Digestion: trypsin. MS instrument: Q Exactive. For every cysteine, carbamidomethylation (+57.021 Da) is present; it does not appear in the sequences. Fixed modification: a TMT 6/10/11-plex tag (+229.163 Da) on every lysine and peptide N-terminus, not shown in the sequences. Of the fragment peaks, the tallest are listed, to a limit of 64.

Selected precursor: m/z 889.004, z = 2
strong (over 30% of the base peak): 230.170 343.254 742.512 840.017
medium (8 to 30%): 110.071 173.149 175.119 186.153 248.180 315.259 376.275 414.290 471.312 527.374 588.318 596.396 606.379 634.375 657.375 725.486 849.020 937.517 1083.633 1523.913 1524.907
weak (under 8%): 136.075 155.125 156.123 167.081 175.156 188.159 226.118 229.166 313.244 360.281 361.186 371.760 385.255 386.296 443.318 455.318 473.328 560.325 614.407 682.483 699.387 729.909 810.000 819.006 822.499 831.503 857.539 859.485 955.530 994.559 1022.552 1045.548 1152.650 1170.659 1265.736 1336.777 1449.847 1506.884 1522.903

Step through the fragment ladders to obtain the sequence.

The neutral mass of the precursor (m/z 889.004, 2+) is 1775.993 Da.

Stepping through the y ions from the C-terminus, beginning from water plus a proton (19.018):
y1 175.119: +156.101 = R
y3 385.255: +210.136 = a gap that could be L/I + P
y4 742.512: +357.257 = K(+229.16)
y5 857.539: +115.027 = D
y7 1083.633: +226.094 = a gap that could be E + P
Gap between the last y ion and the whole peptide (MH+): 693.37 = an unresolved gap

Here is the b series, read from the N-terminus and starting from a proton (1.007):
b1 343.254: +342.247 = L/I with the terminal +229.16
b2 414.290: +71.036 = A
b3 527.374: +113.084 = L/I

The complement of y 1083.633 lies 167.00 from b 527.374: S(+79.97)

So far the sequence reads LALS[Phospho]<gap 226.094>DK<gap 210.136>R, with masses in place of the unread parts. Each L may be isoleucine.

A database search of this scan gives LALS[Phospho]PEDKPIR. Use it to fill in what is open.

226.094: PE, 226.095 by calculation
210.136: PI, 210.137 by calculation
The whole peptide comes to 1775.995 Da, against 1775.993 measured.

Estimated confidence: 99%
Peak assignments:
175.12 y1
385.26 y3
742.51 y4
857.54 y5
1083.63 y7
343.25 b1
414.29 b2
527.37 b3
725.49 y4-NH3
1152.65 y8-H3PO4
1265.74 y9-H3PO4
1336.78 y10-H3PO4
596.40 b4-H3PO4
937.52 b7-H3PO4
315.26 a1
386.30 a2
840.02 prec-H3PO4^2
699.39 int. PEDK
230.17 intact tag